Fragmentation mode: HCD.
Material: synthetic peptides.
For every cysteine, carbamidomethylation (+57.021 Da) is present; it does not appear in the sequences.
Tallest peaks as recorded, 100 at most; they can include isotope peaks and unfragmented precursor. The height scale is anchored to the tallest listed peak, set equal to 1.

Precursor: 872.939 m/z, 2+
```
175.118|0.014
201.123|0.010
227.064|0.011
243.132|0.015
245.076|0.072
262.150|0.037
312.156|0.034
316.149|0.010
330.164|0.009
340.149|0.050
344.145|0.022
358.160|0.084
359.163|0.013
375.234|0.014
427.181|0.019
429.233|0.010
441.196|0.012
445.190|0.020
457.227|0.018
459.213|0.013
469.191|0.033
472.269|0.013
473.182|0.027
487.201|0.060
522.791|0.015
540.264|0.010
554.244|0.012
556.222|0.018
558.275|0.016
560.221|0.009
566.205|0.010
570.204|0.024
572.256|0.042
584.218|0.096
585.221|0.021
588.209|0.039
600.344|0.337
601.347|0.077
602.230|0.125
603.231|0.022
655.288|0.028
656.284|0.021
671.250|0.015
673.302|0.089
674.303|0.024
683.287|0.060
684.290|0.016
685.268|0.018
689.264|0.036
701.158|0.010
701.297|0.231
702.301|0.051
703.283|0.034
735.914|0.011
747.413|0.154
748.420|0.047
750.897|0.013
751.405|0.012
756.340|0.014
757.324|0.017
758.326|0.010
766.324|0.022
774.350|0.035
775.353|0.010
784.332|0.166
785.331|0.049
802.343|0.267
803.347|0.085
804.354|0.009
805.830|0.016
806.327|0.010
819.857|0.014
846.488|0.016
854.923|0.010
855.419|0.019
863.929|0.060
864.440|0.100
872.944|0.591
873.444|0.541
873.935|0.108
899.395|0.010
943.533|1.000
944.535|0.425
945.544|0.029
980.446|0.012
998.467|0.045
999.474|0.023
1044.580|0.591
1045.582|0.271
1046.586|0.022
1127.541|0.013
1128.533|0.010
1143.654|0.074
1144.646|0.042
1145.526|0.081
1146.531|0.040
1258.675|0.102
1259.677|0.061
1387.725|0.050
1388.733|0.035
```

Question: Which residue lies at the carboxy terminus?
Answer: Arginine (R)

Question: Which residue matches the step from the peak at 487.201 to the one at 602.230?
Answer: The residue matching the gap of 115.029 is aspartate (D), residue mass 115.027.

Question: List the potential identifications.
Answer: EDIEDVTPVFPQLSR (very strong, 99%)

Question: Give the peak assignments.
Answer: 175.118 is y1 +R; 262.150 is y2 +S; 375.234 is y3 +L; 600.344 is y5 +PQ; 747.413 is y6 +F; 846.488 is y7 +V; 943.533 is y8 +P; 472.269 is y8 2+; 1044.580 is y9 +T; 522.791 is y9 2+; 1143.654 is y10 +V; 1258.675 is y11 +D; 1387.725 is y12 +E; 750.897 is y13 2+ +I; 245.076 is b2 +ED; 358.160 is b3 +I; 487.201 is b4 +E; 602.230 is b5 +D; 701.297 is b6 +V; 802.343 is b7 +T; 899.395 is b8 +P; 998.467 is b9 +V; 1145.526 is b10 +F; 227.064 is b2-H2O; 340.149 is b3-H2O; 469.191 is b4-H2O; 584.218 is b5-H2O; 683.287 is b6-H2O; 784.332 is b7-H2O; 980.446 is b9-H2O; 330.164 is a3; 673.302 is a6; 774.350 is a7; 863.929 is precursor-H2O 2+; 872.944 is precursor 2+; 201.123 is internal-VT; 243.132 is internal-IE; 316.149 is internal-DVT; 344.145 is internal-EDV; 445.190 is internal-EDVT; 457.227 is internal-IEDV; 359.163 is b3 M+1; 585.221 is b5-H2O M+1; 601.347 is y5 M+1; 603.231 is b5 M+1; 674.303 is a6 M+1; 684.290 is b6-H2O M+1; 702.301 is b6 M+1; 748.420 is y6 M+1; 751.405 is y13 2+ M+1; 775.353 is a7 M+1; 785.331 is b7-H2O M+1; 803.347 is b7 M+1; 804.354 is b7 M+2; 873.444 is precursor 2+ M+1; 944.535 is y8 M+1; 945.544 is y8 M+2; 999.474 is b9 M+1; 1045.582 is y9 M+1; 1046.586 is y9 M+2; 1146.531 is b10 M+1; 1259.677 is y11 M+1; 1388.733 is y12 M+1

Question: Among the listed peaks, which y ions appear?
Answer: y1, y2, y3, y5, y6, y7, y8, y9, y10, y11, y12 and y13.

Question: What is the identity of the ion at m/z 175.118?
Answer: Assignment for m/z 175.118: y1, i.e. the last residue (R), charge 1+.